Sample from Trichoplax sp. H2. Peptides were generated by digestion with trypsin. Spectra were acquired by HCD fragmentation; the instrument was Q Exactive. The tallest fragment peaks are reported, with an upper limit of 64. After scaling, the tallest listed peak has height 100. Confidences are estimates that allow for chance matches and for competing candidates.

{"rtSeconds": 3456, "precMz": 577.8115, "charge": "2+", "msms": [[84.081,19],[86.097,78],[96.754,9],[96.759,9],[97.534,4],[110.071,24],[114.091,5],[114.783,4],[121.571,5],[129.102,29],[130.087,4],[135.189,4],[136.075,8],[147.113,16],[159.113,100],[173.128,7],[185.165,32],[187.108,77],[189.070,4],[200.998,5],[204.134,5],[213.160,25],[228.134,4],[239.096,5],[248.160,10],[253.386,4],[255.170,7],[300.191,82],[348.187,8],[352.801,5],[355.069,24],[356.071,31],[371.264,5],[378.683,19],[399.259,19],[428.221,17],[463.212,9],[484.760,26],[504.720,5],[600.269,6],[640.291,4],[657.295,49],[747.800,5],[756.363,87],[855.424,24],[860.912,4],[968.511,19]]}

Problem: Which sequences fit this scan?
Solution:
  SVLVVGHDGSGK (prob. 99%)

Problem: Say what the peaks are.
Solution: {"84.081": "immonium K-NH3", "86.097": "immonium L/I", "110.071": "immonium H", "129.102": "y1-H2O", "130.087": "y1-NH3", "147.113": "y1", "159.113": "a2", "185.165": "int(VL-CO)", "187.108": "b2", "204.134": "y2", "213.160": "int(VL)", "300.191": "b3", "348.187": "y4", "371.264": "a4", "378.683": "y8++", "399.259": "b4", "428.221": "y9++", "463.212": "y5", "484.760": "y10++", "600.269": "y6", "657.295": "y7", "756.363": "y8", "855.424": "y9", "968.511": "y10"}

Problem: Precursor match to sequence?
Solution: Referenced to the computed m/z of 577.8118, the error is -0.6 ppm.

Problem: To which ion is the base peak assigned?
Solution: Peak m/z 159.113 -> a2: the first 2 residues (SV), charge 1+, minus CO.

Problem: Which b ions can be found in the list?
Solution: b2, b3 and b4.

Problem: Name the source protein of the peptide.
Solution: Dynein light intermediate chain (TRIADDRAFT_52490, B3RIQ6, Trichoplax adhaerens), residues 41 to 52.